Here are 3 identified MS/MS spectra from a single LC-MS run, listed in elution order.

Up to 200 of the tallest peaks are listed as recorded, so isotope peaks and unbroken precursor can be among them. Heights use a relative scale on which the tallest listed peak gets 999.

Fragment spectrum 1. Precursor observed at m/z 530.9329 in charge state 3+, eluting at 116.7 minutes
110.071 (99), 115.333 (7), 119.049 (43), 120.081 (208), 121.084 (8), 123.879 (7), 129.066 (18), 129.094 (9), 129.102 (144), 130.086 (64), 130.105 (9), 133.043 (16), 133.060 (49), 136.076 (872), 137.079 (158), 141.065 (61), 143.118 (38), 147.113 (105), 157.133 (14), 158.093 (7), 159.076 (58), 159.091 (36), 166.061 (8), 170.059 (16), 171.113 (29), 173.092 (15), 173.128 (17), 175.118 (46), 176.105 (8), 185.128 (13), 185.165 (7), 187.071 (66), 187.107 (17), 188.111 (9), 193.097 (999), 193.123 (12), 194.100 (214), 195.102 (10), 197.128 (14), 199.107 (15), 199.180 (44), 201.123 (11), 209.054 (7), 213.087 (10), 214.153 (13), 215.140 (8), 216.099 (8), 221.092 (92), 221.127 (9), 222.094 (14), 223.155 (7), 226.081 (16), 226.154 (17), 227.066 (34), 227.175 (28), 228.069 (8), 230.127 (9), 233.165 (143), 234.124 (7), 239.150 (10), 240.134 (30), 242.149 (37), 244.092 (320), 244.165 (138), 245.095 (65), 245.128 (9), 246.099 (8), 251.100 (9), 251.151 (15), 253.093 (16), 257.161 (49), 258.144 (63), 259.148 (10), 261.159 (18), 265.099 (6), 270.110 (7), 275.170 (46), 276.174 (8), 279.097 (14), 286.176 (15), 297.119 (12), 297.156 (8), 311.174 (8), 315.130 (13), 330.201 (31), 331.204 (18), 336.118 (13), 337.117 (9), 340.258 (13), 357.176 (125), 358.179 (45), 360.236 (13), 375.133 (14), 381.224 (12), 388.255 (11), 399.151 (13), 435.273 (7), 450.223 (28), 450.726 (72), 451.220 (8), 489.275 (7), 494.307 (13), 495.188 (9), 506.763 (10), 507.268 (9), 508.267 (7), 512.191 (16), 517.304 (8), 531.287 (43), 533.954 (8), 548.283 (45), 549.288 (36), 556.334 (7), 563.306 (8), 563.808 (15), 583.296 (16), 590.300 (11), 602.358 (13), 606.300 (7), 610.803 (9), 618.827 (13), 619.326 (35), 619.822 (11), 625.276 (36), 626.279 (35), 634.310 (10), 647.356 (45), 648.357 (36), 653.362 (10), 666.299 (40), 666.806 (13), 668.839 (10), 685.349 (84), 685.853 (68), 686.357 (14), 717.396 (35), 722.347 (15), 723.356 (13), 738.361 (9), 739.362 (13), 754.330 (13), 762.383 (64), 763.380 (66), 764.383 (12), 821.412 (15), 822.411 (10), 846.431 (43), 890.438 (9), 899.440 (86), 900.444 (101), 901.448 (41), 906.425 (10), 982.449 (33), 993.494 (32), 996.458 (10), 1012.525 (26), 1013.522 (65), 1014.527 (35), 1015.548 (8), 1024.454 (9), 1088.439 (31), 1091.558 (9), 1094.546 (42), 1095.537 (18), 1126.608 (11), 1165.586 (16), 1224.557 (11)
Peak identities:
  147.113 y1 +K
  275.170 y2 +Q
  388.255 y3 +I
  548.283 y4 +C[+57.0215]
  647.356 y5 +V
  762.383 y6 +D
  899.440 y7 +H
  450.223 y7++
  1012.525 y8 +I
  506.763 y8++
  563.306 y9++ +I
  221.092 b2 +GY
  336.118 b3 +D
  129.102 y1-H2O
  130.086 y1-NH3
  257.161 y2-H2O
  258.144 y2-NH3
  618.827 y10-NH3++
  193.097 a2
  199.180 internal II-CO
  214.153 internal QI-CO
  216.099 internal DQ-CO
  223.155 internal IH-CO
  227.175 internal II
  242.149 internal QI
  244.092 internal DQ
  251.100 internal YD-CO
  251.151 internal IH
  253.093 internal HD
  279.097 internal YD
  357.176 internal DQI
  375.133 internal DVC[+57.0215]
  512.191 internal HDVC[+57.0215]
  110.071 immonium H
  133.043 immonium C(cam)
  136.076 immonium Y
  130.105 y1-H2O isotope
  137.079 immonium Y isotope
  194.100 a2 isotope
  195.102 a2 2nd isotope
  222.094 b2 isotope
  245.095 internal DQ isotope
  246.099 internal DQ 2nd isotope
  259.148 y2-NH3 isotope
  276.174 y2 isotope
  358.179 internal DQI isotope
  450.726 y7++ isotope
  507.268 y8++ isotope
  549.288 y4 isotope
  563.808 y9++ isotope
  619.326 y10-NH3++ isotope
  619.822 y10-NH3++ 2nd isotope
  648.357 y5 isotope
  763.380 y6 isotope
  764.383 y6 2nd isotope
  900.444 y7 isotope
  901.448 y7 2nd isotope
  1013.522 y8 isotope
  1014.527 y8 2nd isotope
Peptide call: GYDQIIHDVC[+57.0215]IQK isolated at M+2
Confidence in the match: confident
PTMs: carbamidomethylation on C10
Bonds covered: 11 of 12
Order not fixed by the main ion series: G1-Y2

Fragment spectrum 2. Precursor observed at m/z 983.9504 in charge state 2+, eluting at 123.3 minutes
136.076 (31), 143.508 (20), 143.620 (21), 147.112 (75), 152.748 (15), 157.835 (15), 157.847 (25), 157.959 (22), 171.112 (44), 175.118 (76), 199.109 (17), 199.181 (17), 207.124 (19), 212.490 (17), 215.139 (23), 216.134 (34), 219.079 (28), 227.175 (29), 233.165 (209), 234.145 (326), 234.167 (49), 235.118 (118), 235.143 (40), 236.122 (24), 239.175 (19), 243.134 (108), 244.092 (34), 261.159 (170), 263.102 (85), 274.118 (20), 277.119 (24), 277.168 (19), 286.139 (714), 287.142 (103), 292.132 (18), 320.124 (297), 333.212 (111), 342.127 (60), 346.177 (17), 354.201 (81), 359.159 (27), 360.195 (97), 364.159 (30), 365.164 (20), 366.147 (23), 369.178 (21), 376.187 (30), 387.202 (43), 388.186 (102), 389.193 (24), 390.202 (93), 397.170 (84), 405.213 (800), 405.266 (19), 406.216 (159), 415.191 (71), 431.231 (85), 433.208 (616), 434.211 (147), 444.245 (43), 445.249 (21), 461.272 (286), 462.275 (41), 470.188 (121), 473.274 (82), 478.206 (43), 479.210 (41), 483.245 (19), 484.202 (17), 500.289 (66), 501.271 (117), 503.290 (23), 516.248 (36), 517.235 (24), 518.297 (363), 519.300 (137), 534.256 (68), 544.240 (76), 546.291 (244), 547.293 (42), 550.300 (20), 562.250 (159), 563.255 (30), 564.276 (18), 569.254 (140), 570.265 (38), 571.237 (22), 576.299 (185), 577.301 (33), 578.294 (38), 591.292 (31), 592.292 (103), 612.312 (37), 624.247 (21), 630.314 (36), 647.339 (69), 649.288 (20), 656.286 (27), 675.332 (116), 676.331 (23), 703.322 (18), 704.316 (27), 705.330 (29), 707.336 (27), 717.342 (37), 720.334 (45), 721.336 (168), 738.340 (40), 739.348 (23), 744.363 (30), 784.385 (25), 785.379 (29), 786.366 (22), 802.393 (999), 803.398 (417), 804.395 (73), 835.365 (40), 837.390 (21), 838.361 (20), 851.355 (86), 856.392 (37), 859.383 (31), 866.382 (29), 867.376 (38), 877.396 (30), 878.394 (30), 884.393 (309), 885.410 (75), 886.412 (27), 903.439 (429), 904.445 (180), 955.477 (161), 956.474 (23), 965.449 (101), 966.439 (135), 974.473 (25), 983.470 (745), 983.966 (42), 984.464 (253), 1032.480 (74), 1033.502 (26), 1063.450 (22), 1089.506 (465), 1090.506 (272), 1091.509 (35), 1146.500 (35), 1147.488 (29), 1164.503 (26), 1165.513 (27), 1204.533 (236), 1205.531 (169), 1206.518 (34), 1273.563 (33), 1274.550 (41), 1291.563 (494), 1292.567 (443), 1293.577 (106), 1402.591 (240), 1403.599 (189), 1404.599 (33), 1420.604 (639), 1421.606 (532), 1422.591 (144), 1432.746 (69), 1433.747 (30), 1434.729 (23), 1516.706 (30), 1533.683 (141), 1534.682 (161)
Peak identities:
  147.112 y1 +K
  234.145 y2 +S
  333.212 y3 +V
  461.272 y4 +Q
  576.299 y5 +D
  802.393 y7 +PE
  903.439 y8 +T
  1032.480 y9 +E
  1089.506 y10 +G
  1204.533 y11 +D
  1291.563 y12 +S
  1420.604 y13 +E
  1533.683 y14 +I
  171.112 b2 +LG
  286.139 b3 +D
  433.208 b4 +F
  546.291 b5 +I
  675.332 b6 +E
  877.396 b8 +SD
  1063.450 b10 +GE
  1164.503 b11 +T
  216.134 y2-H2O
  444.245 y4-NH3
  784.385 y7-H2O
  1273.563 y12-H2O
  1274.550 y12-NH3
  1402.591 y13-H2O
  744.363 b7-H2O
  859.383 b8-H2O
  1146.500 b11-H2O
  405.213 a4
  518.297 a5
  647.339 a6
  199.109 internal TP
  215.139 internal IE-CO
  233.165 internal FI-CO
  243.134 internal IE
  244.092 internal DQ
  261.159 internal FI
  263.102 internal DF
  320.124 internal GDF
  342.127 internal PED
  376.187 internal DFI
  390.202 internal FIE
  470.188 internal PEDQ
  569.254 internal PEDQV
  656.286 internal PEDQVS
  234.167 internal FI-CO isotope
  287.142 b3 isotope
  406.216 a4 isotope
  434.211 b4 isotope
  445.249 y4-NH3 isotope
  462.275 y4 isotope
  519.300 a5 isotope
  547.293 b5 isotope
  577.301 y5 isotope
  676.331 b6 isotope
  803.398 y7 isotope
  804.395 y7 2nd isotope
  878.394 b8 isotope
  904.445 y8 isotope
  1090.506 y10 isotope
  1091.509 y10 2nd isotope
  1165.513 b11 isotope
  1205.531 y11 isotope
  1292.567 y12 isotope
  1293.577 y12 2nd isotope
  1403.599 y13-H2O isotope
  1404.599 y13-H2O 2nd isotope
  1421.606 y13 isotope
  1534.682 y14 isotope
Peptide call: LGDFIESDGETPEDQVSK isolated at M+1
Confidence in the match: confident
PTMs: none
Bonds covered: 15 of 17
Order not fixed by the main ion series: L1-G2, P12-E13

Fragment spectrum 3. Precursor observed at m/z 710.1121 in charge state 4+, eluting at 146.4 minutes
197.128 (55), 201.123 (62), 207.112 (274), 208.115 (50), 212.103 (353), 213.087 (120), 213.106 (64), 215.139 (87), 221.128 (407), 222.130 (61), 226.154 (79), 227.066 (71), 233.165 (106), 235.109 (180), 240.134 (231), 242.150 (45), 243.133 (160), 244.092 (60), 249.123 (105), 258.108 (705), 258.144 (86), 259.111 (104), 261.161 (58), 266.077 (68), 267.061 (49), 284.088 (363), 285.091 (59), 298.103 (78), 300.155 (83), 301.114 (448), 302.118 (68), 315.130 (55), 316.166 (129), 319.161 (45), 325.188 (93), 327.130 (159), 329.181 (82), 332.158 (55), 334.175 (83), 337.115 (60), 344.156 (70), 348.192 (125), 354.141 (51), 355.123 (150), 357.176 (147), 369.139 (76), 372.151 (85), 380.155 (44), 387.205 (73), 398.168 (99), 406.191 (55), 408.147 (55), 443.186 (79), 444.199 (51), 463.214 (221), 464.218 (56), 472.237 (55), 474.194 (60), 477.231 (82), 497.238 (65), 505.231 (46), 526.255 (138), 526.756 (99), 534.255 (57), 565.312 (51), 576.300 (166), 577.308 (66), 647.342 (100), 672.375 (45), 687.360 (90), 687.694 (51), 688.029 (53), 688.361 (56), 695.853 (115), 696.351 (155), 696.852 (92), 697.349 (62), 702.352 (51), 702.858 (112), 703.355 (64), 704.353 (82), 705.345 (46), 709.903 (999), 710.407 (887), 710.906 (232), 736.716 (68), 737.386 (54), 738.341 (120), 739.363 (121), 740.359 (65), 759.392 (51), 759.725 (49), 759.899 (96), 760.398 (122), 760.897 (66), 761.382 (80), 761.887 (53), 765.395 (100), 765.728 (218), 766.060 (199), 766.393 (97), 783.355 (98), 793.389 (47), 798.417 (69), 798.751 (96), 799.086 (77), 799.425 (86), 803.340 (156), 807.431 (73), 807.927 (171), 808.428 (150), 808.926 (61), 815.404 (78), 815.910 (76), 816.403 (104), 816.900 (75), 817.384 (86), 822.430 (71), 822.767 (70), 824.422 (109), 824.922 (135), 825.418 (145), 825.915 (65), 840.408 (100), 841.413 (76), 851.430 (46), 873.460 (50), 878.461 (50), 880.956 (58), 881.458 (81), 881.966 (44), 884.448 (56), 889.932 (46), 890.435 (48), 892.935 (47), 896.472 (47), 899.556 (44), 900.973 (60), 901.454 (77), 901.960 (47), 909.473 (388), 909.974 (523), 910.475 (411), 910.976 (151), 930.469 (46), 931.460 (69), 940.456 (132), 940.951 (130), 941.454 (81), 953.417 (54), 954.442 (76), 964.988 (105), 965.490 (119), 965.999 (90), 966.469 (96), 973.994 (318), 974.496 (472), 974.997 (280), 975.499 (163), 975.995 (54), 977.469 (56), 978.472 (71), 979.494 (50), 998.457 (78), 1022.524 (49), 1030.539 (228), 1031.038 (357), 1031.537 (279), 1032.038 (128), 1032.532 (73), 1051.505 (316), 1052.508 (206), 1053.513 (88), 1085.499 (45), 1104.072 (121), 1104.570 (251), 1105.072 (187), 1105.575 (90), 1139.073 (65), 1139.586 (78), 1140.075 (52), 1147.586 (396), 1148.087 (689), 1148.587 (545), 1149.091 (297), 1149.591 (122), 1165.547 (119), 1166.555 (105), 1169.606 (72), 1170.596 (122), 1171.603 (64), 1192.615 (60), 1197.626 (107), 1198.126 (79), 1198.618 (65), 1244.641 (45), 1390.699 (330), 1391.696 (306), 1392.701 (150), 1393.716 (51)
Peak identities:
  319.161 y3 +GDK
  406.191 y4 +S
  463.214 y5 +G
  576.300 y6 +L
  739.363 y7 +Y
  840.408 y8 +T
  1051.505 y10 +PN
  526.255 y10++
  1165.547 y11 +N
  1390.699 y13 +PK
  695.853 y13++
  759.899 y14++ +K
  824.422 y15++ +E
  880.956 y16++ +I
  909.473 y17++ +G
  973.994 y18++ +E
  1030.539 y19++ +L
  687.360 y19+++
  1104.072 y20++ +F
  1147.586 y21++ +S
  765.395 y21+++
  798.417 y22+++ +V
  301.114 b3 +GQD
  372.151 b4 +A
  443.186 b5 +A
  964.988 y18-H2O++
  1139.073 y21-NH3++
  284.088 b3-NH3
  354.141 b4-H2O
  355.123 b4-NH3
  884.448 b17-NH3++
  344.156 a4
  240.134 internal AVS-H2O
  242.150 internal AAV
  258.108 internal DAA
  258.144 internal AVS
  300.155 internal LEG
  315.130 internal QDA
  316.166 internal VSF-H2O
  329.181 internal AAVS
  334.175 internal VSF
  348.192 internal SFL
  357.176 internal DAAV
  477.231 internal SFLE
  259.111 internal DAA isotope
  285.091 b3-NH3 isotope
  302.118 b3 isotope
  464.218 y5 isotope
  526.756 y10++ isotope
  577.308 y6 isotope
  687.694 y19+++ isotope
  688.029 y19+++ 2nd isotope
  688.361 y19+++ 3rd isotope
  696.351 y13++ isotope
  696.852 y13++ 2nd isotope
  697.349 y13++ 3rd isotope
  760.398 y14++ isotope
  760.897 y14++ 2nd isotope
  765.728 y21+++ isotope
  766.060 y21+++ 2nd isotope
  766.393 y21+++ 3rd isotope
  798.751 y22+++ isotope
  799.086 y22+++ 2nd isotope
  799.425 y22+++ 3rd isotope
  824.922 y15++ isotope
  825.418 y15++ 2nd isotope
  825.915 y15++ 3rd isotope
  841.413 y8 isotope
  881.458 y16++ isotope
  881.966 y16++ 2nd isotope
  909.974 y17++ isotope
  910.475 y17++ 2nd isotope
  910.976 y17++ 3rd isotope
  965.490 y18-H2O++ isotope
  965.999 y18-H2O++ 2nd isotope
  974.496 y18++ isotope
  974.997 y18++ 2nd isotope
  975.499 y18++ 3rd isotope
  1031.038 y19++ isotope
  1031.537 y19++ 2nd isotope
  1032.038 y19++ 3rd isotope
  1052.508 y10 isotope
  1053.513 y10 2nd isotope
  1104.570 y20++ isotope
  1105.072 y20++ 2nd isotope
  1105.575 y20++ 3rd isotope
  1148.087 y21++ isotope
  1148.587 y21++ 2nd isotope
  1149.091 y21++ 3rd isotope
  1166.555 y11 isotope
  1391.696 y13 isotope
  1392.701 y13 2nd isotope
  1393.716 y13 3rd isotope
Peptide call: GQDAAVSFLEGIEKPKNPNTYLGSGDK isolated at M+2
Confidence in the match: confident
PTMs: none
Bonds covered: 20 of 26
Order not fixed by the main ion series: G1-D3, P15-K16, P18-N19, G25-K27

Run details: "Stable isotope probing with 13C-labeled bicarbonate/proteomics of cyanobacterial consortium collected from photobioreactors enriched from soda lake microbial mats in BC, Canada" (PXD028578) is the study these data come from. The digest was prepared with trypsin. Instrument = Q Exactive; fragmentation = HCD.